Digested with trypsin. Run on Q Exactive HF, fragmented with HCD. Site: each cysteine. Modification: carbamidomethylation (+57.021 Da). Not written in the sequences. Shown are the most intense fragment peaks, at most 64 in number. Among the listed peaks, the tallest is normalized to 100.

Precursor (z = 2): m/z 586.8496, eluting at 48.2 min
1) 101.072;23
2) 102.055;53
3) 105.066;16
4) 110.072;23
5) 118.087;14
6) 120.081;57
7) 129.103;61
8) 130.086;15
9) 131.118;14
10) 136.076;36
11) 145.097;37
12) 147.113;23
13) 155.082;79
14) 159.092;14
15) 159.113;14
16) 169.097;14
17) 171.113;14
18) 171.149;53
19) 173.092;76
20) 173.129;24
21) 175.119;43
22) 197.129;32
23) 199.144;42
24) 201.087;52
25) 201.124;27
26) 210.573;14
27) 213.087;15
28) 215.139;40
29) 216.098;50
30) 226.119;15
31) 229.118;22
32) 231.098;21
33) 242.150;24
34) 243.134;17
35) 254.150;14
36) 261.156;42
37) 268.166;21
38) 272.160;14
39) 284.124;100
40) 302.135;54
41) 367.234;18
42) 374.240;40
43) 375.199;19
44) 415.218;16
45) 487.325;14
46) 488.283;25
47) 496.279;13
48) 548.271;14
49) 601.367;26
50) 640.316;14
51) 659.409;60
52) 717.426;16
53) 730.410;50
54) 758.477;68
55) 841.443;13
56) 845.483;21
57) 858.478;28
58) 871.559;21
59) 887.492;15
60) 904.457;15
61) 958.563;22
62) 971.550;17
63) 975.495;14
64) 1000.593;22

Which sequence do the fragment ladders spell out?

Precursor m/z 586.8496, charge 2+, neutral mass 1171.685 Da.

y ions: C-terminus first, starting mass water plus a proton (19.018):
y1 147.113: +128.095 = K
y2 261.156: +114.043 = N
y3 374.240: +113.084 = L/I
y4 487.325: +113.085 = L/I
y6 659.409: +172.084 = a gap that may be A + T (this step gives no order)
y7 758.477: +99.068 = V
y8 871.559: +113.082 = L/I
y9 1000.593: +129.034 = E
Whole peptide (MH+) minus the last y ion: 172.10 = a gap that may be A + T (this step gives no order)

b ions, from the N-terminus, starting at a proton (1.007):
b2 173.092: +172.085 = a gap that may be A + T (this step gives no order)
b3 302.135: +129.043 = E
b4 415.218: +113.083 = L/I

The steps fix <gap 172.085>ELV<gap 172.084>LLNK, where a mass stands for residues that they leave open. I and L are not distinguished.

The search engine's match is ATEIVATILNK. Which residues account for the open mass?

Gap 172.085 -> AT (172.085)
Gap 172.084 -> AT (172.085)
Peptide mass: 1171.681 Da (calculated).

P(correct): 99%
Fragment matches: 102.06: imm E, 129.10: y1-H2O+, 130.09: y1-NH3+, 145.10: a2+, 147.11: y1+, 155.08: b2-H2O+, 173.09: b2+, 254.15: int(VAT-H2O), 261.16: y2+, 272.16: int(VAT), 284.12: b3-H2O+, 302.14: b3+, 374.24: y3+, 415.22: b4+, 487.33: y4+, 496.28: b5-H2O+, 659.41: y6+, 758.48: y7+, 871.56: y8+, 1000.59: y9+